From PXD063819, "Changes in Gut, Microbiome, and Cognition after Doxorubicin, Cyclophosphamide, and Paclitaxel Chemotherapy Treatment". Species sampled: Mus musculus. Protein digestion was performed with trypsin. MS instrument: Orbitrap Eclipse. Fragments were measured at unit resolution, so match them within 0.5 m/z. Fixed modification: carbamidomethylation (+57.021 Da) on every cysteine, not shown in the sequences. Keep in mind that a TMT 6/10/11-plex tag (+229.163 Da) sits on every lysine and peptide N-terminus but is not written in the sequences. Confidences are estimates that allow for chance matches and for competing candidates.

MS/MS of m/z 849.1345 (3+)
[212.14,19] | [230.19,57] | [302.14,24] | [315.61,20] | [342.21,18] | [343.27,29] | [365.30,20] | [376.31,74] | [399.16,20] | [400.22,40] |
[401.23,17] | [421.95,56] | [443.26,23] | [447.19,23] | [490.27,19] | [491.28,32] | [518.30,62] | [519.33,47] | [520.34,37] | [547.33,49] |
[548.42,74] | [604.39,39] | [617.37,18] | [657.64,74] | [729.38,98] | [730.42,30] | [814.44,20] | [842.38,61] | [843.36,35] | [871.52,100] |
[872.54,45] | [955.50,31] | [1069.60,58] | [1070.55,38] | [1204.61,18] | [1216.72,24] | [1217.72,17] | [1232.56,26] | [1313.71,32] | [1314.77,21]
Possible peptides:
1. GCAPNLLNYPPFTPGILDK - confident
Modified residues: only the fixed ones
Elemental formula: C112[13C]8H187N25[15N]2O31S
Calculated mass: 2544.3816 Da
Precursor error: +0.0 ppm
Bonds covered: 12 of 18
Order not fixed by the main ion series: G1-C2, P4-N5, P11-T13, P14-I16
Ion assignments:
- b5++, 365.30
- y1, 376.31
- b2, 447.19
- a3, 490.27
- y2, 491.28
- b3, 518.30
- y3, 604.39
- y10++, 657.64
- b5, 729.38
- b5 isotope, 730.42
- a6, 814.44
- b6, 842.38
- b6 isotope, 843.36
- y6, 871.52
- y6 isotope, 872.54
- b7, 955.50
- b8, 1069.60
- b8 isotope, 1070.55
- a9, 1204.61
- y9, 1216.72
- y9 isotope, 1217.72
- b9, 1232.56
- y10, 1313.71
- y10 isotope, 1314.77